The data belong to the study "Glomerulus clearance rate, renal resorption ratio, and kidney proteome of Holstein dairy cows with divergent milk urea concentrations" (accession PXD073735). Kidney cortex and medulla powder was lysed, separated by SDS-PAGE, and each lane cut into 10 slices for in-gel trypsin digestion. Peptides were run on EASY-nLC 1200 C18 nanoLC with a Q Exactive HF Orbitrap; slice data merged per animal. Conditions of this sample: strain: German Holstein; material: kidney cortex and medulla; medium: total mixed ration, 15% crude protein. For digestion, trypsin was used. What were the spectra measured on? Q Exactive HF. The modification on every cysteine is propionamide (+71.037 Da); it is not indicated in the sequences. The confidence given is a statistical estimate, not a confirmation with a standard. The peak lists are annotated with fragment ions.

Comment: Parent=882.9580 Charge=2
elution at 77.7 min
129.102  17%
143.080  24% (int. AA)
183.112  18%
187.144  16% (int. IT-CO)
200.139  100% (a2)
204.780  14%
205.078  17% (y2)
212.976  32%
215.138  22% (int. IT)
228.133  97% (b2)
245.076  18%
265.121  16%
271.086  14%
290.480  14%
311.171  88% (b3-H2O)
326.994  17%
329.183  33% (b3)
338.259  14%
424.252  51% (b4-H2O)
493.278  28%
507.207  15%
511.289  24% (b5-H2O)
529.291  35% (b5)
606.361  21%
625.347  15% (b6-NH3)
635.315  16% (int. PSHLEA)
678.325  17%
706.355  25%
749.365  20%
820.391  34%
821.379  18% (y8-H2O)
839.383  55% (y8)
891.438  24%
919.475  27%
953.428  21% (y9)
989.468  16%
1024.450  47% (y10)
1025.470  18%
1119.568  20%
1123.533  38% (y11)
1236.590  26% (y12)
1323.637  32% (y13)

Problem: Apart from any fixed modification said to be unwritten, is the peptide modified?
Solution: No, none to report.

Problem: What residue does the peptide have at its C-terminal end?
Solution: Residue: aspartate (D).

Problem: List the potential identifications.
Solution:
1. NITLSLVANPSHLEAAD - 0.99

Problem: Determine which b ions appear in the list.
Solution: b2, b3 and b5.

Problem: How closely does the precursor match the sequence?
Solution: Theoretical m/z = 882.9600, thus error = -2.2 ppm.